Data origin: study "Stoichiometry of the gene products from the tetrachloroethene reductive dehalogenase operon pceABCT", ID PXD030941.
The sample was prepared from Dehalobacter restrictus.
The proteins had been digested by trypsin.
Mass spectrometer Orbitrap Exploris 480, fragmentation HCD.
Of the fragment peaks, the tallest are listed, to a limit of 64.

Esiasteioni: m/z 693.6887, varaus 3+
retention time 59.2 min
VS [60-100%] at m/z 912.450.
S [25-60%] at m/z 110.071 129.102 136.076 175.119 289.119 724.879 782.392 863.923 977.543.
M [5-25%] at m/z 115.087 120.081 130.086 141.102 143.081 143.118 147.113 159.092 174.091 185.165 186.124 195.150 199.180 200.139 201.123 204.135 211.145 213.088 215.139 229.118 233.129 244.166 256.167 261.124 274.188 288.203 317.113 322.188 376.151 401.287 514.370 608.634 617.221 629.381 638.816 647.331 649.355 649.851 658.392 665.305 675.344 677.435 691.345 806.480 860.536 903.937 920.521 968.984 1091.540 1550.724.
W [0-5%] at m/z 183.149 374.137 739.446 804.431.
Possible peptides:
1. AALPYDVYNREEALAEVR [secure]
Precursor mass error: +0.5 ppm
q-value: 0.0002
Precursor neutral mass: 2078.044 Da
Specificity: one end was not made by the enzyme
Ion assignments:
a2+: 115.087
imm(Y): 136.076
b2+: 143.081
y1+: 175.119
LP-CO internal: 183.149
EV-CO internal: 201.123
LP internal: 211.145
EV internal: 229.118
PY-CO internal: 233.129
b3+: 256.167
PY internal: 261.124
y2+: 274.188
PYD internal: 376.151
y15+++: 608.634
y6+: 658.392
y11++: 675.344
y12++: 724.879
y13++: 782.392
y14++: 863.923
y15-NH3++: 903.937
y15++: 912.450
y16++: 968.984